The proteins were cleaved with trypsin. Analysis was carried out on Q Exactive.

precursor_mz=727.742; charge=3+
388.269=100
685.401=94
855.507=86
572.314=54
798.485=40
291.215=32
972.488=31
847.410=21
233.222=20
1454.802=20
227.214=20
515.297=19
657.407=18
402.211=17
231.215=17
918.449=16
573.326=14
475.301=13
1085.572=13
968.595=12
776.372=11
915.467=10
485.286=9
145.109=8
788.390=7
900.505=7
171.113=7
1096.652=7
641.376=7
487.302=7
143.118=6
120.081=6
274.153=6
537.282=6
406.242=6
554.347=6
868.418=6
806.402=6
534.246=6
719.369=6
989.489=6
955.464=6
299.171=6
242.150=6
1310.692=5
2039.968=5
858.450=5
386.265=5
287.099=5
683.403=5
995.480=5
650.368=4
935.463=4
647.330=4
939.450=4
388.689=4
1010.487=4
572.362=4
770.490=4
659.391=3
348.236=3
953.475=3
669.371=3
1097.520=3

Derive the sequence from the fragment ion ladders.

With m/z 727.742 and charge 3+, the precursor has a neutral mass of 2180.204 Da.

y-ion ladder, read starting at the C-terminus, from H2O plus a proton (19.018):
y1 291.215: +272.197 = K(+144.10)
y2 388.269: +97.054 = P
y3 475.301: +87.032 = S
y 858.450: +383.149 = unidentified residues
y 915.467: +57.017 = G
y 972.488: +57.021 = G
y 1085.572: +113.084 = L/I
Remaining mass between the last y ion and MH+: 1095.64 = unidentified residues

The b ladder begins at 1.007 (a proton) and is read from the N-terminus:
b1 274.153: +273.146 = E with the terminal +144.10
b2 402.211: +128.058 = Q
b3 515.297: +113.086 = L/I
b4 572.314: +57.017 = G
b5 685.401: +113.087 = L/I
b6 798.485: +113.084 = L/I
b7 855.507: +57.022 = G
b8 968.595: +113.088 = L/I
b9 1096.652: +128.057 = Q

Result: [iTRAQ4plex]-EQLGLLGLQLGG<gap 383.149>SPK[iTRAQ4plex], incomplete where a mass is shown. Mass does not tell L from I, so L stands for either.

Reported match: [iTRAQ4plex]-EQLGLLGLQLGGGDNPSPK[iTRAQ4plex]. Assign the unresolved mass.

GDNP accounts for the 383.149 gap (calc. 383.144).
Total: 2180.204 Da calculated, 2180.204 Da from the precursor.

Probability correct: 0.99
Assigned peaks:
m/z 143.118: LG-CO internal
m/z 145.109: whole tag
m/z 171.113: LG internal
m/z 242.150: QL internal
m/z 274.153: b1
m/z 287.099: GDN internal
m/z 291.215: y1
m/z 299.171: QLG internal
m/z 388.269: y2
m/z 402.211: b2
m/z 475.301: y3
m/z 487.302: a3
m/z 515.297: b3
m/z 554.347: y4-H2O
m/z 572.314: b4
m/z 657.407: a5
m/z 669.371: y5-NH3
m/z 685.401: b5
m/z 770.490: a6
m/z 798.485: b6
m/z 855.507: b7
m/z 858.450: y7
m/z 915.467: y8
m/z 955.464: y9-NH3
m/z 968.595: b8
m/z 972.488: y9
m/z 1085.572: y10
m/z 1096.652: b9
Looks chimeric with: [iTRAQ4plex]-QNM[Oxidation]IEAAAEASEELMDK[iTRAQ4plex] (3+), giving y2 406.242, b3 534.246, y3 537.282, b4 647.330, y4 650.368, b5 776.372, b6 847.410, b7 918.449, b8 989.489, y7 995.480